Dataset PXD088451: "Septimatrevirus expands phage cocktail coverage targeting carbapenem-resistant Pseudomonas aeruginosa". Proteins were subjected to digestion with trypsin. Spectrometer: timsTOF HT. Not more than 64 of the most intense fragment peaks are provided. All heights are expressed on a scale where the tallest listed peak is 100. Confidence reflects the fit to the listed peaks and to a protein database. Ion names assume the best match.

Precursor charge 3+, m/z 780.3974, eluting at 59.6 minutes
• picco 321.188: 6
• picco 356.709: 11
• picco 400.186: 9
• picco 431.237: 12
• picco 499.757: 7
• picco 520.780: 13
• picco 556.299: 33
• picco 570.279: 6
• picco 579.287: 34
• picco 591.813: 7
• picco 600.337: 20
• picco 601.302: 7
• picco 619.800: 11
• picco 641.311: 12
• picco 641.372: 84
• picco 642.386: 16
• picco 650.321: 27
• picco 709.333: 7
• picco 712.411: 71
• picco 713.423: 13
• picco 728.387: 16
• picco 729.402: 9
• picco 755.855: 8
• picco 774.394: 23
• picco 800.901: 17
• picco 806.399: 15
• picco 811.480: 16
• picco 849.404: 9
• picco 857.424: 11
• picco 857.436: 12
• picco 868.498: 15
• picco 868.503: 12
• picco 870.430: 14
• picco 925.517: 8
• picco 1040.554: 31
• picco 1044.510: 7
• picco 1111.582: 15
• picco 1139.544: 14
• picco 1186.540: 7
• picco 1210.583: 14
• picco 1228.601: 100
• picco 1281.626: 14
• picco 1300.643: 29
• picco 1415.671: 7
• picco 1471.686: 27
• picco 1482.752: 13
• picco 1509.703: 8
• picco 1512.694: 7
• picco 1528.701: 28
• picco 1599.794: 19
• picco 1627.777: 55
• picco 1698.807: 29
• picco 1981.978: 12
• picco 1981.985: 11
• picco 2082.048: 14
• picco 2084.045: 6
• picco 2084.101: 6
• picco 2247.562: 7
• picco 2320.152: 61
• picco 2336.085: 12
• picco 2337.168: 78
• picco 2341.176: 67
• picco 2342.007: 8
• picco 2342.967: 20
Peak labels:
- y6++, 321.188
- y7++, 356.709
- y4, 431.237
- y11++, 520.780
- y12++, 556.299
- b9-H2O++, 570.279
- b9++, 579.287
- y13++, 591.813
- b5, 600.337
- b11-H2O++, 641.311
- y6, 641.372
- b11++, 650.321
- y7, 712.411
- b6, 728.387
- b14-H2O++, 755.855
- precursor-H2O+++, 774.394
- y16++, 806.399
- y8, 811.480
- b7, 857.436
- y9, 868.498
- y17++, 870.430
- y10, 925.517
- y11, 1040.554
- y12, 1111.582
- b9-H2O, 1139.544
- b10-H2O, 1210.583
- b10, 1228.601
- b11-H2O, 1281.626
- b13, 1471.686
- y15, 1482.752
- b14, 1528.701
- b15, 1627.777
- b16, 1698.807
- y19, 1981.978
Top hit: KQTELQEWNAAN(deam)GGVAPLAANR (prob. 99%)
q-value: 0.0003; Residues the ladder does not order: K1-T3, E4-L5, W8-N9, P17-L18, A19-R22